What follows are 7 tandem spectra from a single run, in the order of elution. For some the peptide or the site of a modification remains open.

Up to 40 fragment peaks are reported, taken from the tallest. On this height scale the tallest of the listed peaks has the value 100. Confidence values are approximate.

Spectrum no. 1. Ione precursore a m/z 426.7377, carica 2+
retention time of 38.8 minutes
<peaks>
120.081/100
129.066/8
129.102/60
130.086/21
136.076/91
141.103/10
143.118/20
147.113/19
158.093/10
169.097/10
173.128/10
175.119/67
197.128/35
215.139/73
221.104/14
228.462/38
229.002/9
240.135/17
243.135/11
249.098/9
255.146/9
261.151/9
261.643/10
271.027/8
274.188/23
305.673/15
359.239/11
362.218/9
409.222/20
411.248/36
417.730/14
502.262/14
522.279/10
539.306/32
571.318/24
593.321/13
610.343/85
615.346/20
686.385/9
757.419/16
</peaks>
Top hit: ELAQHVR (confidence 0.99)
PTMs: none; Molecular formula: C36H61N13O11; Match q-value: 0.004
What each peak is: 158.09 y1-NH3; 175.12 y1; 215.14 a2; 243.14 b2; 261.64 y4-NH3^2; 274.19 y2; 305.67 y5^2; 362.22 y6^2; 411.25 y3; 417.73 prec-H2O^2; 522.28 y4-NH3; 539.31 y4; 593.32 y5-NH3; 610.34 y5

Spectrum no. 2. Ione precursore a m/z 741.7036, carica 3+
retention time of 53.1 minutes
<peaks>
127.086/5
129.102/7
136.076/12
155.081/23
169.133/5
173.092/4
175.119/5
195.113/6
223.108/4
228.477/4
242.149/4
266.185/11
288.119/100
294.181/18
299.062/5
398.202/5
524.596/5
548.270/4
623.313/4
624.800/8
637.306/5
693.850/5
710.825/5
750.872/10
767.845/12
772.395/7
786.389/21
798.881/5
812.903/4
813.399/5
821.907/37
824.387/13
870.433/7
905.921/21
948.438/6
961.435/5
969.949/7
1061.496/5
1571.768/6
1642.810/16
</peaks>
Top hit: TPAQLAGHMQTHLGGAAPPVPGD (confidence 0.90)
PTMs: none; Molecular formula: C96H151N29O30S; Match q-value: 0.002
What each peak is: 127.09 internal PG-CO; 155.08 internal PG; 195.11 internal PP; 242.15 a3; 288.12 y3; 294.18 internal PPV; 398.20 b4; 637.31 b12^2; 693.85 b13^2; 750.87 b15^2; 786.39 b16^2; 812.90 b17-H2O^2; 813.40 b17-NH3^2; 821.91 b17^2; 870.43 b18^2; 1571.77 b16; 1642.81 b17

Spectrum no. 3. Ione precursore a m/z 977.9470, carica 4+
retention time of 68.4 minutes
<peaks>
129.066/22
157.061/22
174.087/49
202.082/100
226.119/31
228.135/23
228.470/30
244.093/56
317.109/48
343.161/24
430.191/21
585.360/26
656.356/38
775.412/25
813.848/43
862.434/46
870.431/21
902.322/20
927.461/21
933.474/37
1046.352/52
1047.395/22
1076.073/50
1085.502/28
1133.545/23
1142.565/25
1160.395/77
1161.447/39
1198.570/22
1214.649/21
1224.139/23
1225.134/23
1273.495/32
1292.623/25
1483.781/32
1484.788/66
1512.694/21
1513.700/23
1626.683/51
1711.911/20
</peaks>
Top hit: NSDLNLLEWTHHSMKPHEIPQQLNGSDCGM(+15.99)FT(-18.01)CK (confidence 0.20); NSDLNLLEWTHHSMKPHEIPQQLNGSD(-18.01)CGM(+15.99)FTCK (confidence 0.15); anything else (confidence 0.65)
What each peak is (top candidate): 174.09 a2; 202.08 b2; 317.11 b3; 343.16 internal DLN; 430.19 b4; 813.85 y15^2; 902.32 y8; 1085.50 b18^2; 1133.55 b19-NH3^2; 1160.40 y11; 1273.50 y12; 1626.68 y15

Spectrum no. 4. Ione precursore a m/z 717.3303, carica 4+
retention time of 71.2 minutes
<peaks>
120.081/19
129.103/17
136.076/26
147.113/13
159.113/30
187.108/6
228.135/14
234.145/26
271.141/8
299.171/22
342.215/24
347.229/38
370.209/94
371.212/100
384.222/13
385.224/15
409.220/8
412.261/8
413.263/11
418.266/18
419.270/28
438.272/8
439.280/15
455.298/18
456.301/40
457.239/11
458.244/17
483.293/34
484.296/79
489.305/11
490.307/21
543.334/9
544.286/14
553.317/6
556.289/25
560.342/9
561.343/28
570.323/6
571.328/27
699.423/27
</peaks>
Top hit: unidentified

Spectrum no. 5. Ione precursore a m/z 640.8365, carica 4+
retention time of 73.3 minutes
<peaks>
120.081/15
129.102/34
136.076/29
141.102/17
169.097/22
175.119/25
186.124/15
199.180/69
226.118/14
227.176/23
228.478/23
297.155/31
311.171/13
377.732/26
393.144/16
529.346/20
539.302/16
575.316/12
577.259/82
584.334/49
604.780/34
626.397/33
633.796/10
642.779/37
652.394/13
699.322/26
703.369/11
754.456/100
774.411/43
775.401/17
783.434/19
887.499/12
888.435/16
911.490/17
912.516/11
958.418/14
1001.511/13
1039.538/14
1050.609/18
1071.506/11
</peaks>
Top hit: KIEAAHCLACD(-18.01)M(+15.99)LIPAQPQLLQR (confidence 0.20); KIE(-18.01)AAHCLACDM(+15.99)LIPAQPQLLQR (confidence 0.15); anything else (confidence 0.65)
What each peak is (top candidate): 175.12 y1; 297.16 internal PAQ; 377.73 y6^2; 529.35 y4; 642.78 b12^2; 699.32 b13^2; 754.46 y6; 1050.61 y9

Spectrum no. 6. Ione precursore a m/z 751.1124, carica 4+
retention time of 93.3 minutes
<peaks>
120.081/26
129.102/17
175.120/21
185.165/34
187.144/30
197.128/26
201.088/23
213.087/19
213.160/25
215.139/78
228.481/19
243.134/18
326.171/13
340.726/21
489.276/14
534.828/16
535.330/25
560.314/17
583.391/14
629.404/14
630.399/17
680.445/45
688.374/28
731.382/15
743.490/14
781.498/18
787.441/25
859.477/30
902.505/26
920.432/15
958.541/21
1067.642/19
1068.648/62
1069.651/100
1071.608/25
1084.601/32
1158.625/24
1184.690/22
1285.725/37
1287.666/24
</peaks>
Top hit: ELAEAMAAQHTAESECEQLVKEVAAWR at M+1 (confidence 0.60); anything else (confidence 0.40)
What each peak is: 175.12 y1; 215.14 a2; 243.13 b2; 731.38 y6; 859.48 y7; 958.54 y8

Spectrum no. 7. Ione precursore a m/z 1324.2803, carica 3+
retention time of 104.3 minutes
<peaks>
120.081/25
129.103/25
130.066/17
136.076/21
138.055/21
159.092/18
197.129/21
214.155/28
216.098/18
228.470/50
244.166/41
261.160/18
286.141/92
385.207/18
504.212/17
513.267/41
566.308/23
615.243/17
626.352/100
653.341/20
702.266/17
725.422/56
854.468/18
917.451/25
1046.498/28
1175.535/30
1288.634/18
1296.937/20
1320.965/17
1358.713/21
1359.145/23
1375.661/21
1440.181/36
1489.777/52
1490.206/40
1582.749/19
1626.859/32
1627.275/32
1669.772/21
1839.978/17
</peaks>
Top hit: QLDM(+15.99)QSSWVYETGRLCEPEVLNSLEETYSPFFR at M+1 (confidence 0.80); anything else (confidence 0.20)
What each peak is: 120.08 F immonium; 136.08 Y immonium; 159.09 W immonium; 214.16 a2; 504.21 b4; 566.31 y4; 615.24 b5-NH3; 653.34 y5; 917.45 y7; 1046.50 y8; 1175.54 y9; 1375.66 y11; 1440.18 y24^2; 1582.75 y26^2

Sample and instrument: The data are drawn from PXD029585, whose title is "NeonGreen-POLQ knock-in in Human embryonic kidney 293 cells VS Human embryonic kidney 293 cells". Material from Homo sapiens was analysed. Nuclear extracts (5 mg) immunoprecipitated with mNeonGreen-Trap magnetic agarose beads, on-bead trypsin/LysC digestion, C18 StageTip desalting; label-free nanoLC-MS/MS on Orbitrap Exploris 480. Sample details: strain: HEK-293T; material: nuclear extract; extract: mNeonGreen-Trap immunoprecipitation. Digestion protease: trypsin. Spectra were recorded on Orbitrap Exploris 480 using HCD fragmentation.